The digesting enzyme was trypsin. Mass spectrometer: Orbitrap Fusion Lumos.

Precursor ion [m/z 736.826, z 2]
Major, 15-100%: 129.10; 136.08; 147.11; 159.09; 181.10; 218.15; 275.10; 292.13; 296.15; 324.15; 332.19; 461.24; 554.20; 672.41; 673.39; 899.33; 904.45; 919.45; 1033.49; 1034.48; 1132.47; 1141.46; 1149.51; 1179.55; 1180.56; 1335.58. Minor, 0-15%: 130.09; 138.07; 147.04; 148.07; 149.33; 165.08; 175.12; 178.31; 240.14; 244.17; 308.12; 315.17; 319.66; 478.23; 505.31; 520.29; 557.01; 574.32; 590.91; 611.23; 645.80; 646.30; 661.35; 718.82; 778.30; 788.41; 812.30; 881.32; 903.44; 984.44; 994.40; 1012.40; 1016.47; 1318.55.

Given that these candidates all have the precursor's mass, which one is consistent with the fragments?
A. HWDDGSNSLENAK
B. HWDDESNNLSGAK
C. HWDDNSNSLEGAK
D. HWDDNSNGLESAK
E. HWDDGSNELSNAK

Option A. The number of matched b and y ions is 17 for A, 8 for B, 8 for C, 8 for D and 13 for E.

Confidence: confident
Labelled peaks: [(296.15, "a2"), (324.15, "b2"), (1149.51, "y11"), (1335.58, "y12"), (129.10, "y1-H2O"), (147.11, "y1"), (461.24, "y4"), (332.19, "y3"), (218.15, "y2"), (1034.48, "y10"), (1141.46, "b10"), (159.09, "imm W"), (899.33, "b8"), (554.20, "b4"), (919.45, "y9"), (1132.47, "y11-NH3"), (130.09, "y1-NH3"), (1318.55, "y12-NH3"), (315.17, "y3-NH3"), (1016.47, "y10-H2O"), (994.40, "b9-H2O"), (574.32, "y5"), (1012.40, "b9"), (881.32, "b8-H2O"), (661.35, "y6"), (611.23, "b5"), (812.30, "b7")]